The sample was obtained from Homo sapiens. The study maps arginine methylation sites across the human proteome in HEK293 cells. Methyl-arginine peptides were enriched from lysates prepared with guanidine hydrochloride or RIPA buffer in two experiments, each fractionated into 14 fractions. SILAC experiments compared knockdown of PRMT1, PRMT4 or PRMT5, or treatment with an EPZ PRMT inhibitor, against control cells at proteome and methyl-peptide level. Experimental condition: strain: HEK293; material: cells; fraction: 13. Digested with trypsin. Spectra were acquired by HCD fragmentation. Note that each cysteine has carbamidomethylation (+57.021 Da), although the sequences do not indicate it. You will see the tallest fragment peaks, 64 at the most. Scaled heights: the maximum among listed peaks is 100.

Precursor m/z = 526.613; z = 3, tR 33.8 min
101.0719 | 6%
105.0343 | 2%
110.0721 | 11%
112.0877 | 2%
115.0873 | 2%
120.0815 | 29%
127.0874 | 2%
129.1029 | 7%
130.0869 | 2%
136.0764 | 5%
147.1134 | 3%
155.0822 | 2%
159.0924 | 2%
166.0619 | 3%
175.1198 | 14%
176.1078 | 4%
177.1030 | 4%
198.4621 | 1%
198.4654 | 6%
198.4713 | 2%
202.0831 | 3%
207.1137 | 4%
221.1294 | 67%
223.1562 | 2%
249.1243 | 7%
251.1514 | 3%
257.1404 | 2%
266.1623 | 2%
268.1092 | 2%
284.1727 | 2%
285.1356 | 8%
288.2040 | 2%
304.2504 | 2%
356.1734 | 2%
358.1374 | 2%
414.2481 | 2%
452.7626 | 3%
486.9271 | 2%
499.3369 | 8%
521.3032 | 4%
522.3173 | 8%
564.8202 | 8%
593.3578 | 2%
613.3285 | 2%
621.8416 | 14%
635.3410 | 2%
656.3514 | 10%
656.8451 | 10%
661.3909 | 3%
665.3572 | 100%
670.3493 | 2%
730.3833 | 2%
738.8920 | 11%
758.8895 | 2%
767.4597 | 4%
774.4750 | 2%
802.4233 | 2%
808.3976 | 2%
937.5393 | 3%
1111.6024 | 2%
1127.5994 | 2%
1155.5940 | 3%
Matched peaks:
m/z 175.1198: y1 +R
m/z 288.2040: y2 +L
m/z 522.3173: y4 +PH
m/z 521.3032: y8^2+
m/z 564.8202: y9^2+ +S
m/z 621.8416: y10^2+ +N
m/z 665.3572: y11^2+ +S
m/z 738.8920: y12^2+ +F
m/z 249.1243: b2 +TF
m/z 661.3909: y5-NH3
m/z 774.4750: y6-NH3
m/z 937.5393: y7-NH3
m/z 1111.6024: y9-NH3
m/z 613.3285: y10-NH3^2+
m/z 656.3514: y11-H2O^2+
m/z 656.8451: y11-NH3^2+
m/z 730.3833: y12-NH3^2+
m/z 221.1294: a2
m/z 202.0831: internal-SN
m/z 223.1562: internal-HL-CO
m/z 251.1514: internal-HL
m/z 110.0721: immonium H
m/z 112.0877: immonium R-NH3
m/z 120.0815: immonium F
m/z 136.0764: immonium Y
Assignment: TFSNSSYLRPHLR (very strong)
Mods: none
Molecular formula: C70H108N22O20
Monoisotopic mass: 1576.8110 Da
Matched intensity: 75%
Protein's organism: Homo sapiens
Observed mass: 1576.817 Da